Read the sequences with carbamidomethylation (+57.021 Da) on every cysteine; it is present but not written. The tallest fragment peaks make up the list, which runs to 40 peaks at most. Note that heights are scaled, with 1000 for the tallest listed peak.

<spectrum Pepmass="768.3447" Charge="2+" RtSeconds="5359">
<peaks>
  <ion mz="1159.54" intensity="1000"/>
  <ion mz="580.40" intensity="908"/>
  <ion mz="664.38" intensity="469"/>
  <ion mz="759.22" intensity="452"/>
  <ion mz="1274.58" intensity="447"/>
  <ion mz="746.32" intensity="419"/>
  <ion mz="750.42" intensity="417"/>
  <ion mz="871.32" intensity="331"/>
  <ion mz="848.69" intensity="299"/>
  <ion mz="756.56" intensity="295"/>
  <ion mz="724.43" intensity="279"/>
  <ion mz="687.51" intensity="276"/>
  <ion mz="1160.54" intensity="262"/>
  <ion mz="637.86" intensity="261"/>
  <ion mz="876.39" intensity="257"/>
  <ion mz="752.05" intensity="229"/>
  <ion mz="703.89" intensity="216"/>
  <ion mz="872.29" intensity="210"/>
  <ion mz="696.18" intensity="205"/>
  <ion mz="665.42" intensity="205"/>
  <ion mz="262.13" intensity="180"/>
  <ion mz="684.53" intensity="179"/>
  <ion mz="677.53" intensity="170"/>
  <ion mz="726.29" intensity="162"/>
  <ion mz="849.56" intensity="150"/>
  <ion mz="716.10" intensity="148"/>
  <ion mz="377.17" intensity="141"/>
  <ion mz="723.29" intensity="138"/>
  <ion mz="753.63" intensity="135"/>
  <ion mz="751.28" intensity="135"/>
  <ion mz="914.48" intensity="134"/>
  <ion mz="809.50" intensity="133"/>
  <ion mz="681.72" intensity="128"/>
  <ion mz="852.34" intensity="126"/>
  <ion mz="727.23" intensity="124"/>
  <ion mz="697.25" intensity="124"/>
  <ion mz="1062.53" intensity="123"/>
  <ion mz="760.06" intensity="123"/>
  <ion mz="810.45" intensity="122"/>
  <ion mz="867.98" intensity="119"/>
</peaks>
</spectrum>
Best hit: NFDPPIEEFHQY - confident
Modifications: none
Elemental formula: C72H94N16O22
Precursor mass error: +1.3 ppm
Backbone bonds with an ion: 5 of 11
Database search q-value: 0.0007
Source protein: Prenylcysteine oxidase 1 (PCYOX1, Q9UHG3)
Location: 328-339
Precursor neutral mass: 1534.675 Da
Stretches of unproven order: N1-F2, P5-I6, E8-Y12
What each peak is: {"723.29": "y5", "852.34": "y6", "1062.53": "y8", "1159.54": "y9", "580.40": "y9^2+", "1274.58": "y10", "637.86": "y10^2+", "262.13": "b2", "377.17": "b3", "684.53": "b6", "759.22": "precursor-H2O^2+", "1160.54": "y9 13C"}

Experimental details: Sampled organism(s): Homo sapiens. Recorded for this sample: method: Orbitrap Fusion Lumos, chymotrypsin digest, CID. The protease used was chymotrypsin. Which fragmentation method? CID. Fragment masses are of low resolution, good to about 0.5 m/z.